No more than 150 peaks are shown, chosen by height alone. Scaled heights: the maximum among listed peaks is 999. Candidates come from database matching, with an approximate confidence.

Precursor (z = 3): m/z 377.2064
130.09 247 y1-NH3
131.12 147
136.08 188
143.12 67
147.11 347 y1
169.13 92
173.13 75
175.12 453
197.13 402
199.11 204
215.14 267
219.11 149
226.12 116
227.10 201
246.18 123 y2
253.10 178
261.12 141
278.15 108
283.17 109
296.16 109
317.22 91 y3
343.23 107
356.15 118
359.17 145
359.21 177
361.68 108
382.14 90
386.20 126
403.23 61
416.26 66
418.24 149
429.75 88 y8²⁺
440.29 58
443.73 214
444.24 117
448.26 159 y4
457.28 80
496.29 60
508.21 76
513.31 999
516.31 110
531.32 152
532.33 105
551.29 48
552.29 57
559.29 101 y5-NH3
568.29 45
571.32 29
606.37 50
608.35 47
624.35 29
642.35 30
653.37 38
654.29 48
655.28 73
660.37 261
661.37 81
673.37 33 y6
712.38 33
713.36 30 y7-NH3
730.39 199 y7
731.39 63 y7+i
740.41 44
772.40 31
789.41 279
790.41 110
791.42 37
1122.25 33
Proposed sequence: GDVKGPQMAVK 99%
Modifications: none
Elemental formula: C48H84N14O15S
Theoretical neutral mass: 1128.5961 Da
Precursor mass error: +1.1 ppm
Cleavages seen: 7 of 10
Source protein: AHNAK nucleoprotein (Ahnak, E9Q616)
Neutral mass: 1128.597 Da
Residues whose order the peaks leave open: G1-V3, P6-Q7

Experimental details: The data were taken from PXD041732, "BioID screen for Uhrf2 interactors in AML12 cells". The sample under study is from Mus musculus. The sample: strain: AML12; material: hepatocyte cell line cells; genotype: doxycycline-inducible Uhrf2-BioID; treatment: doxycycline + MG-132; dose: doxycycline 10 ug/ml, MG-132 5 uM; medium: DMEM, 10% FBS, 1% penicillin/streptomycin, 50 uM biotin; extract: streptavidin pull-down of biotinylated proteins. Digestion protease: trypsin. Analysis was carried out on Q Exactive HF.